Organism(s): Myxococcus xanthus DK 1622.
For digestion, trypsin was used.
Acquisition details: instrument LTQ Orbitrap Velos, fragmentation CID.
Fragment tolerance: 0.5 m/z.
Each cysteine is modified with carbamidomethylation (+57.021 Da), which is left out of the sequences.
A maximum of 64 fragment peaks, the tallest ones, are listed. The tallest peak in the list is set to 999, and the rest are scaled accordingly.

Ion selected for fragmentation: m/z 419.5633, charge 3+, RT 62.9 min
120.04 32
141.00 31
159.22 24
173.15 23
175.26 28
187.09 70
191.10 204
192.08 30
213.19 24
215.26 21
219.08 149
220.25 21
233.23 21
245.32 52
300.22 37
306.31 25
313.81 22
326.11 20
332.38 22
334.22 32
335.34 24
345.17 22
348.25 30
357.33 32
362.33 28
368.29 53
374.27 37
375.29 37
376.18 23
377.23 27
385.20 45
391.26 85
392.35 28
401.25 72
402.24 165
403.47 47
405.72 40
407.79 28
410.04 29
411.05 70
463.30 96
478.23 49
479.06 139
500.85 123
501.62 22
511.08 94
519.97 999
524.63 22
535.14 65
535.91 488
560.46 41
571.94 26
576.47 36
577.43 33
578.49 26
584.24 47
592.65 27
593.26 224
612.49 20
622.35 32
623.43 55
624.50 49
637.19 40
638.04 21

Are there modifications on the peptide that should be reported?
No, nothing to report.

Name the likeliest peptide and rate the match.
AFLDHIGQTVR, 0.99

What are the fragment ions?
imm F	120.04
a2	191.10
b2	219.08
y8++	463.30
y9-H2O++ or y9-NH3++	511.08
y9++	519.97
y10++	593.26

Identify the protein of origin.
Uncharacterized protein (MXAN_5793, Q1D093), residues 329 to 339.

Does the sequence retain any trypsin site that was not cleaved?
The peptide contains none.

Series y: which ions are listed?
y8, y9 and y10.